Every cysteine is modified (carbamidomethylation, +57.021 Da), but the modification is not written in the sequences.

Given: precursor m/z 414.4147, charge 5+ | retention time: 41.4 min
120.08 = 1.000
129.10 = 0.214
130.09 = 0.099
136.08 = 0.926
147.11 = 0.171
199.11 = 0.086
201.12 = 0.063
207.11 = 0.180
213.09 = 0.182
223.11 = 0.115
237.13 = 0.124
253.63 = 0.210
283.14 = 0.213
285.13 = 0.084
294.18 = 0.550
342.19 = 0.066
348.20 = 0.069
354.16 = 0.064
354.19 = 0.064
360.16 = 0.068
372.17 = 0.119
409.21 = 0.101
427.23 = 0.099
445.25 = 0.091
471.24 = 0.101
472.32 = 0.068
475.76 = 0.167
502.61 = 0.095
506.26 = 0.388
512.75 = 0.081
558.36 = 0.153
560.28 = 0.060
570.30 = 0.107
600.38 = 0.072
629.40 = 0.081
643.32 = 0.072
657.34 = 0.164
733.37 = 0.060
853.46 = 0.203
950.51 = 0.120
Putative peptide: FYSFHVVHTPPLHPDFK [highly likely, 90%]
Modified residues: none
Formula: C102H138N24O23
Monoisotopic mass: 2067.0367 Da
Precursor mass error: +0.2 ppm
Intensity explained: 83%
Taxon: Homo sapiens
Precursor neutral mass: 2067.037 Da
Fragment assignments:
120.08 = 1.000 imm. F
129.10 = 0.214 y1-H2O
130.09 = 0.099 y1-NH3
136.08 = 0.926 imm. Y
147.11 = 0.171 y1
199.11 = 0.086 int(TP)
201.12 = 0.063 unknown
207.11 = 0.180 unknown
213.09 = 0.182 int(PD)
223.11 = 0.115 unknown
237.13 = 0.124 int(HV)
253.63 = 0.210 y4 2+
283.14 = 0.213 a2
285.13 = 0.084 int(FH)
294.18 = 0.550 y2
342.19 = 0.066 unknown
348.20 = 0.069 int(PLH)
354.16 = 0.064 int(SFH-H2O)
354.19 = 0.064 unknown
360.16 = 0.068 int(PDF)
372.17 = 0.119 int(SFH)
409.21 = 0.101 y3
427.23 = 0.099 y7 2+
445.25 = 0.091 int(PPLH)
471.24 = 0.101 int(SFHV)
472.32 = 0.068 unknown
475.76 = 0.167 y8 2+
502.61 = 0.095 unknown
506.26 = 0.388 y4
512.75 = 0.081 unknown
558.36 = 0.153 unknown
560.28 = 0.060 int(PLHPD)
570.30 = 0.107 unknown
600.38 = 0.072 unknown
629.40 = 0.081 unknown
643.32 = 0.072 y5
657.34 = 0.164 int(PPLHPD)
733.37 = 0.060 unknown
853.46 = 0.203 y7
950.51 = 0.120 y8

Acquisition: Material from Homo sapiens was analysed. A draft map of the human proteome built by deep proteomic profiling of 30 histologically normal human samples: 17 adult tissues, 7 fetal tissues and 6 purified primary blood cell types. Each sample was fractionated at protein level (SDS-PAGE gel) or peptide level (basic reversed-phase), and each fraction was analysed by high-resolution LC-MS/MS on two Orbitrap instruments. Conditions of this sample: clinical group: histologically normal; time: adult; material: natural killer cells; extract: basic reversed-phase peptide fractionation; method: basic reversed-phase fractionation, LTQ Orbitrap Elite; fraction: 12. Protein digestion was performed with trypsin. Peptides were fragmented with HCD.